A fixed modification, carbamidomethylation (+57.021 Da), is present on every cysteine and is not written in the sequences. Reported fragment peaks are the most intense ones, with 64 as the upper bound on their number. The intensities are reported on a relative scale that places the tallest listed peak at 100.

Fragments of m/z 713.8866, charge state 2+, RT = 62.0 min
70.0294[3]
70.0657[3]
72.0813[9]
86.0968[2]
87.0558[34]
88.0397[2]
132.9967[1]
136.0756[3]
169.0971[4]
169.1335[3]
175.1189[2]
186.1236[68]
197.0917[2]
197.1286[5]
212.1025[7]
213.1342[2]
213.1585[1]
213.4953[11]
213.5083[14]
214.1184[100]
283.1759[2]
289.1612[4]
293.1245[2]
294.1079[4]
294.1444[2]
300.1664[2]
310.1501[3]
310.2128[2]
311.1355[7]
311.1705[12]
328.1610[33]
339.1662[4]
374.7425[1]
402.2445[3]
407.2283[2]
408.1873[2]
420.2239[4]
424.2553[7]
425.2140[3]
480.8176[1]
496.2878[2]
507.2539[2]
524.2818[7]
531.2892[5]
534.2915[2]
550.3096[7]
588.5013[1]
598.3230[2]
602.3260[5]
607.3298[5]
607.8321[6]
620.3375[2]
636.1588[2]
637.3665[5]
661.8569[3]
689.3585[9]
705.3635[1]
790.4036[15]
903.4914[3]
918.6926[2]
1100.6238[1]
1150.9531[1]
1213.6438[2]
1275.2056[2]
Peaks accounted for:
mz,ion
214.1184,b2
186.1236,a2
87.0558,a1
328.1610,b3
790.4036,y7
311.1705,internal VNP
689.3585,y6
72.0813,imm. V
550.3096,y10(2+)
424.2553,internal NPVI
311.1355,b3-NH3
524.2818,b5
212.1025,internal NP
607.8321,y11(2+) isotope
197.1286,internal PV
602.3260,y5
531.2892,y4
637.3665,b6
607.3298,y11(2+)
289.1612,y2
903.4914,y8
425.2140,b4
70.0657,imm. P
310.1501,b3-H2O
169.1335,internal PV-CO
402.2445,y3
408.1873,b4-NH3
496.2878,a5
598.3230,y11-H2O(2+)
197.0917,b2-NH3
507.2539,b5-NH3
86.0968,imm. L/I
1213.6438,y11
300.1664,a3
620.3375,b6-NH3
310.2128,internal PVI
175.1189,y1
213.1585,internal VI
Likeliest peptide: NVNPVITSAEINR
Conf.: 99%
PTMs: none
Molecular formula: C60H103N19O21
Calculated mass: 1425.7576 Da
Explained intensity: 84%
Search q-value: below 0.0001
Species: Cryptococcus neoformans
Neutral mass: 1425.759 Da
Order not fixed by the main ion series: N1-V2

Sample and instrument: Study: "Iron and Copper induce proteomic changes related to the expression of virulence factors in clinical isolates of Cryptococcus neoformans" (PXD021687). Biological source: Cryptococcus neoformans VNI. Recorded for this sample: strain: clinical isolate 2807 (VNI); material: cytoplasmic protein extract of yeast cells; medium: minimal medium. The digest was prepared with trypsin. Acquisition was done on Q Exactive HF.